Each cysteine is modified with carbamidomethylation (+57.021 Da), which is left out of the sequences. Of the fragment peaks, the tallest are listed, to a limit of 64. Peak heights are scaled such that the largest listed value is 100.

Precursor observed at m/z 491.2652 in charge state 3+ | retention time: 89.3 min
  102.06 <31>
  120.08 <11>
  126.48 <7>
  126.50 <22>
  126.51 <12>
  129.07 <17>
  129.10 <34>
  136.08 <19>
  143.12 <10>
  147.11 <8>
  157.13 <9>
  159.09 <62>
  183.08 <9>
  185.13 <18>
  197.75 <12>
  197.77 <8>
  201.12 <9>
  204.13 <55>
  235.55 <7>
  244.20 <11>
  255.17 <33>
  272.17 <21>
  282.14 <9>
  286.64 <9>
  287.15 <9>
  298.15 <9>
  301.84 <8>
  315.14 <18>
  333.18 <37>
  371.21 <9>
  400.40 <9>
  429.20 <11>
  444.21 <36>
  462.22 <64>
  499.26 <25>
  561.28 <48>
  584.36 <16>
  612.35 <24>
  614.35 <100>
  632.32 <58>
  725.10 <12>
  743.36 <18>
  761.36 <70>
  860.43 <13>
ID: GAWLALVEAVEEGK - 99%
Elemental formula: C67H106N16O21
Monoisotopic mass: 1470.7718 Da
Protein match: NADP-dependent oxidoreductase domain-containing protein (SMACR_07861, A0A8S8ZCP2)
Measured neutral mass: 1470.774 Da
Residues the ladder does not order: G1-A2, L4-A5
Matched peaks:
m/z 102.06: Imm-E
m/z 129.07: b2
m/z 129.10: y1-H2O
m/z 147.11: y1
m/z 157.13: int LA-CO
m/z 159.09: Imm-W
m/z 185.13: int LA
m/z 204.13: y2
m/z 287.15: a3
m/z 315.14: b3
m/z 333.18: y3
m/z 371.21: int AWL
m/z 444.21: y4-H2O
m/z 462.22: y4
m/z 499.26: b5
m/z 561.28: y5
m/z 584.36: a6
m/z 612.35: b6
m/z 632.32: y6
m/z 743.36: y7-H2O
m/z 761.36: y7
m/z 860.43: y8

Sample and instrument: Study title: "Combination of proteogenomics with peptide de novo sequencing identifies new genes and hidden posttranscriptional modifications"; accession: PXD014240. Sampled organism(s): Sordaria macrospora. Experimental condition: strain: R19027 (wild type); genotype: wild type; genome: PRJNA391581; material: mycelium; time: 7 days; medium: BMM liquid medium; method: trypsin digestion, pH 8. The digest was prepared with trypsin.